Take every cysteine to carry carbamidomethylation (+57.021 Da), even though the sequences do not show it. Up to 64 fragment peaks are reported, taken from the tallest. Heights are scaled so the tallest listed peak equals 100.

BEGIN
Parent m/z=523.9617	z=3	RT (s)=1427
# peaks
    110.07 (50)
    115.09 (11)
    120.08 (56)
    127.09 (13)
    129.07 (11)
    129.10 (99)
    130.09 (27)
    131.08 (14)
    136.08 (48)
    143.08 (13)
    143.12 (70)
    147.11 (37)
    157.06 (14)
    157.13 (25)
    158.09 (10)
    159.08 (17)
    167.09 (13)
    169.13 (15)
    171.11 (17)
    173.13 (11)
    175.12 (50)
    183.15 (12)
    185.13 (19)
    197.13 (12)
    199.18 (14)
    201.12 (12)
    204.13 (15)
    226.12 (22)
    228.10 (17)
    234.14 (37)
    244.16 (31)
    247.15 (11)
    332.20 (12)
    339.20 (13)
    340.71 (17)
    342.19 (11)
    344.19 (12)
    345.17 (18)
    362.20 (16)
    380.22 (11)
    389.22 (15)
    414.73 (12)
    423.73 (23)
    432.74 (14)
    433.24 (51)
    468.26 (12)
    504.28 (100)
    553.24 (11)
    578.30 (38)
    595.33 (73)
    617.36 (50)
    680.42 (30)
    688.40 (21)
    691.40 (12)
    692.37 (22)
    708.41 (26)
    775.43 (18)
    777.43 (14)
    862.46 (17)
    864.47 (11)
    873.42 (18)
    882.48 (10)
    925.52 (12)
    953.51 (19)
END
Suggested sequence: QGRPVGISSAIAAQSK 99%
Modifications: none
Molecular formula: C66H116N22O22
Share of listed intensity explained: 67%
Bonds covered: 11 of 15
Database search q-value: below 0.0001
Source protein: Transcription elongation factor SPT5 (PHATRDRAFT_47388, B7G376)
Protein positions: 238-253
Protein's organism: Phaeodactylum tricornutum
Observed mass: 1568.863 Da
Order not fixed by the main ion series: Q1-R3, P4-G6
Peak labels: 115.09 int(AA-CO), 129.10 y1-H2O, 130.09 y1-NH3, 131.08 int(SA-CO), 143.08 int(AA), 143.12 int(GI-CO), 147.11 y1, 157.13 int(AI-CO), 158.09 a2, 159.08 int(SA), 169.13 int(PV-CO), 171.11 int(GI), 173.13 int(IS-CO), 185.13 int(AI), 197.13 int(PV), 201.12 int(IS), 234.14 y2, 342.19 b3, 344.19 y3-H2O, 345.17 y3-NH3, 362.20 y3, 389.22 b8-H2O++, 432.74 b9-H2O++, 433.24 y4, 468.26 b10-H2O++, 504.28 y5, 578.30 b6-NH3, 595.33 b6, 617.36 y6, 680.42 a7, 688.40 y7, 691.40 b7-NH3, 708.41 b7, 775.43 y8, 777.43 b8-H2O, 862.46 y9, 864.47 b9-H2O, 882.48 b9, 925.52 a10, 953.51 b10

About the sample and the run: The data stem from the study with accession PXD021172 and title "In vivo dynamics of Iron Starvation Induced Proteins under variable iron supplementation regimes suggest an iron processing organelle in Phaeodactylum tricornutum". This sample is of Phaeodactylum tricornutum origin. Sample conditions: material: cells. The proteins were cleaved with trypsin. Spectra from Q Exactive Plus.